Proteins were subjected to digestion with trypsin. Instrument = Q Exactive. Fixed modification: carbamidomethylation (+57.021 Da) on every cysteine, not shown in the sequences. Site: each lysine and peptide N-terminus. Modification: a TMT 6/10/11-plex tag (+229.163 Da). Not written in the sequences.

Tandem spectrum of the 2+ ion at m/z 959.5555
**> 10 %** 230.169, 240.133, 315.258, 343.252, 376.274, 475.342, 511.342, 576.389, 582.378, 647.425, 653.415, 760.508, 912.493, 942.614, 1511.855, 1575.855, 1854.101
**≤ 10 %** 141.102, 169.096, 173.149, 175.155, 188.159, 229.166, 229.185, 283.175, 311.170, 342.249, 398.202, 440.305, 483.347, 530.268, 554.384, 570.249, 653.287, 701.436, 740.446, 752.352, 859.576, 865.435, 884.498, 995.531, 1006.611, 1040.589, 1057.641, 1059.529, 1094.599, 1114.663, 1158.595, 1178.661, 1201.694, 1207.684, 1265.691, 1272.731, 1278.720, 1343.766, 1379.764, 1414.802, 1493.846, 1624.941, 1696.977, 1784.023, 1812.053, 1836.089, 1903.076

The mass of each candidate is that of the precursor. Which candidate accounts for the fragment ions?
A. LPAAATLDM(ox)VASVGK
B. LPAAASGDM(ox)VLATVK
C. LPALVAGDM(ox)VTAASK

The answer is LPAAASGDM(ox)VLATVK, option B. b and y ions matched: 8 for A, 19 for B and 5 for C.

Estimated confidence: secure
Fragment assignments:
m/z 376.274: y1
m/z 475.342: y2
m/z 576.389: y3
m/z 647.425: y4
m/z 760.508: y5
m/z 859.576: y6
m/z 1006.611: y7
m/z 1178.661: y9
m/z 1265.691: y10
m/z 1575.855: y14
m/z 343.252: b1
m/z 440.305: b2
m/z 511.342: b3
m/z 582.378: b4
m/z 653.415: b5
m/z 740.446: b6
m/z 912.493: b8
m/z 1059.529: b9
m/z 1158.595: b10
m/z 942.614: y7-CH4SO
m/z 1057.641: y8-CH4SO
m/z 1114.663: y9-CH4SO
m/z 1201.694: y10-CH4SO
m/z 1272.731: y11-CH4SO
m/z 1343.766: y12-CH4SO
m/z 1414.802: y13-CH4SO
m/z 1511.855: y14-CH4SO
m/z 995.531: b9-CH4SO
m/z 1094.599: b10-CH4SO
m/z 1207.684: b11-CH4SO
m/z 1278.720: b12-CH4SO
m/z 1379.764: b13-CH4SO
m/z 315.258: a1
m/z 483.347: a3
m/z 554.384: a4
m/z 884.498: a8
m/z 141.102: int. PA-CO
m/z 169.096: int. PA
m/z 240.133: int. PAA
m/z 311.170: int. PAAA
m/z 398.202: int. PAAAS
m/z 230.169: cleaved tag